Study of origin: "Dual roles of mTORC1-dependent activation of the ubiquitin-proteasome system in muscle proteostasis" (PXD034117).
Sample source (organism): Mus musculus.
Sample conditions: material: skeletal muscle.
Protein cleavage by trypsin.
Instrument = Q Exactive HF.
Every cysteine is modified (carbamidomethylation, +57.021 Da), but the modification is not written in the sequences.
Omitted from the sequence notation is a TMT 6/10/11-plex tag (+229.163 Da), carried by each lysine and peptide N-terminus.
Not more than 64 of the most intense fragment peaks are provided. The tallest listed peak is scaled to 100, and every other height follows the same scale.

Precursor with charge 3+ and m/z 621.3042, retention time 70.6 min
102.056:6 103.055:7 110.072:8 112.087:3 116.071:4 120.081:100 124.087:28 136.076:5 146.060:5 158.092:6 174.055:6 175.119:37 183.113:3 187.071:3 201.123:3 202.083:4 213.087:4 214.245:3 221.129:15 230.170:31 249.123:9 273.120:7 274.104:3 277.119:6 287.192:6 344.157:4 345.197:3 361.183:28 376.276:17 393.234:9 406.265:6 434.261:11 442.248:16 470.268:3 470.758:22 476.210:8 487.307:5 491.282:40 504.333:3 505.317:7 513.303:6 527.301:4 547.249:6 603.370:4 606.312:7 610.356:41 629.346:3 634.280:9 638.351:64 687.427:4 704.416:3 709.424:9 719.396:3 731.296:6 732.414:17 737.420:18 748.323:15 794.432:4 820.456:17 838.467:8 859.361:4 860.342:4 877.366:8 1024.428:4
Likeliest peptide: GFGFVTFENSADADR (99%)
Molecular formula: C80[13C]4H121N20[15N]O27
Precursor error: +3.3 ppm
Cleavages seen: 13 of 14
Order not fixed by the main ion series: A13-D14
Fragment ions: y1 175.119, y3 361.183, y4 476.210, y5 547.249, y6 634.280, y7 748.323, y8 877.366, y9 1024.428, b1 287.192, b2 434.261, b3 491.282, b4 638.351, b5 737.420, b6 838.467, y1-NH3 158.092, y2-NH3 273.120, y3-NH3 344.157, y7-NH3 731.296, y8-H2O 859.361, y8-NH3 860.342, b6-H2O 820.456, a2 406.265, a4 610.356, a5 709.424, int VT-H2O 183.113, int AD 187.071, int VT 201.123, int NS 202.083, int TF-CO 221.129, int TF 249.123, int SAD 274.104, int FE 277.119, imm(E) 102.056, imm(R-NH3) 112.087, imm(F) 120.081, tag ion 230.170